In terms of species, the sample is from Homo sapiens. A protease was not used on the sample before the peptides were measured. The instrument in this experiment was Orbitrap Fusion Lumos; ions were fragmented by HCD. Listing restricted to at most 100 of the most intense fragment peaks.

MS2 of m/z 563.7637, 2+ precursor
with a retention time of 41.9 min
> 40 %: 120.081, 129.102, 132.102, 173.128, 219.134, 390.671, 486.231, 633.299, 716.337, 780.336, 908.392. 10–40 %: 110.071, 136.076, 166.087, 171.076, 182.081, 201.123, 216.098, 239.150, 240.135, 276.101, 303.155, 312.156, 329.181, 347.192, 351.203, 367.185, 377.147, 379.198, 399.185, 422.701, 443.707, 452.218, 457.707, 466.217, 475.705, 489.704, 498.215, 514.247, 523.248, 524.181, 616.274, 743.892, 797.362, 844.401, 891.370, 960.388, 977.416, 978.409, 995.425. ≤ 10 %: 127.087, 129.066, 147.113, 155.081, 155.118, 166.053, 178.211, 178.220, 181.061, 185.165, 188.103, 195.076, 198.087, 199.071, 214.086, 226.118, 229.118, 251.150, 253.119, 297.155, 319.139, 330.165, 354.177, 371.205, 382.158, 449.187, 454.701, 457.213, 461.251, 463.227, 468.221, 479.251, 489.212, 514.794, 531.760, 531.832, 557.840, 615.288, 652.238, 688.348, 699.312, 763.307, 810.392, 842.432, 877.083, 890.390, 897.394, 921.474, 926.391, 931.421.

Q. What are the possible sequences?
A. KQNDFM[Oxidation]QSI
Estimated probability: 0.99
Alternative assignments: nothing close

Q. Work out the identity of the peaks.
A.
120.08: immonium F
132.10: y1
188.10: internal-QS-CO
198.09: internal-QS-H2O
201.12: y2-H2O
216.10: internal-QS
219.13: y2
239.15: b2-H2O
240.14: b2-NH3
276.10: internal-M[Oxidation]Q
329.18: y3-H2O
330.17: y3-NH3
347.19: y3
354.18: b3-NH3
371.21: b3
377.15: internal-NDF
382.16: b6-NH3 2+
390.67: b6 2+
454.70: b7 2+
468.22: b4-H2O
486.23: b4
489.21: b8-H2O 2+
489.70: b8-NH3 2+
498.22: b8 2+
524.18: internal-NDFM[Oxidation]
615.29: b5-H2O
616.27: b5-NH3
633.30: b5
716.34: b6-CH4SO
763.31: b6-NH3
780.34: b6
844.40: b7-CH4SO
890.39: b7-H2O
891.37: b7-NH3
908.39: b7
931.42: b8-CH4SO
977.42: b8-H2O
995.43: b8

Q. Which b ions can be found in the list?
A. b3, b4, b5, b6, b7 and b8.